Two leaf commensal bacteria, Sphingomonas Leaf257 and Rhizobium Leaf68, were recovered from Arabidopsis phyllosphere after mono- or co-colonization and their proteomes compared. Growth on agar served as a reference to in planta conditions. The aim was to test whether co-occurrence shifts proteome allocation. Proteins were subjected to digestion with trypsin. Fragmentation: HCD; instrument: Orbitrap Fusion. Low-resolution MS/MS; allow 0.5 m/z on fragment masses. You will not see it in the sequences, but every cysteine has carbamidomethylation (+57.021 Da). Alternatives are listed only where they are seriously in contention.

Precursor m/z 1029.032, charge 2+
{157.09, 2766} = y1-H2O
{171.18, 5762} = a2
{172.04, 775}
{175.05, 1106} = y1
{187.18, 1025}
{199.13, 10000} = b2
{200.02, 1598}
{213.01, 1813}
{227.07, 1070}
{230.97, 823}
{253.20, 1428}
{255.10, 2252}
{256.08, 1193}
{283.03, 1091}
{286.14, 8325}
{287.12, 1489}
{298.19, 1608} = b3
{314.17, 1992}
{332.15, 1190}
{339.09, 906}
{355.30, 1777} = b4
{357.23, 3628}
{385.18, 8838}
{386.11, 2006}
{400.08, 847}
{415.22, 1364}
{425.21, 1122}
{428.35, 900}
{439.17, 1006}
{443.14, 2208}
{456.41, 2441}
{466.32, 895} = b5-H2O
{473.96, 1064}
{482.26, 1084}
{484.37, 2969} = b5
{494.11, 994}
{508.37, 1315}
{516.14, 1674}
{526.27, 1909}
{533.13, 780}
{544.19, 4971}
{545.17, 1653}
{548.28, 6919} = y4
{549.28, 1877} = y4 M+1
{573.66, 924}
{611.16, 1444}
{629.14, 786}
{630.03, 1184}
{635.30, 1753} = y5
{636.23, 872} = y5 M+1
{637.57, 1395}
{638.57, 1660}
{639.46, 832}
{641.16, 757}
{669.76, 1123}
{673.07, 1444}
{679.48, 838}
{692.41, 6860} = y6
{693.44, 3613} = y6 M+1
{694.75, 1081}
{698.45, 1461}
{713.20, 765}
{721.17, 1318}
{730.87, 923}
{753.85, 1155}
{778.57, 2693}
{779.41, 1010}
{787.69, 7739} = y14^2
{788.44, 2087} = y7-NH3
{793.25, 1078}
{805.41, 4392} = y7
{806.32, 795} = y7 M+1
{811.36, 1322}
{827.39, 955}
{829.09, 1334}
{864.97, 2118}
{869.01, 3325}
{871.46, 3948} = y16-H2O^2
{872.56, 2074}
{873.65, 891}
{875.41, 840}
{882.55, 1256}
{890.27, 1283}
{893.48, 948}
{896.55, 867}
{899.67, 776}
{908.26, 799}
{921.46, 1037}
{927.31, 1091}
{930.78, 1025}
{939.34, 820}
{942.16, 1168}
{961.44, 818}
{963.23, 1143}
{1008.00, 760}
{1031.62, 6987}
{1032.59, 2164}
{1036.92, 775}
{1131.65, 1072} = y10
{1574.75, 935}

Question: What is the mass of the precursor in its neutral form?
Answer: The expression (m/z − 1.00728) × 2 evaluates to 2056.049 Da.

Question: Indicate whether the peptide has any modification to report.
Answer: The answer is no.

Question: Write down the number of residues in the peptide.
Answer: 19 residues.

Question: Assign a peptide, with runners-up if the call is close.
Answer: VVVGEPDTETPQLGSPIYR (confidence 0.99)

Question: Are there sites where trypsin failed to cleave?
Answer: No site was missed.

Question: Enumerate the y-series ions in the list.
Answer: y1, y4, y5, y6, y7, y10 and y14.

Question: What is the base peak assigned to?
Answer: The ion at m/z 199.13 is b2, corresponding to the first 2 residues (VV), charge 1+.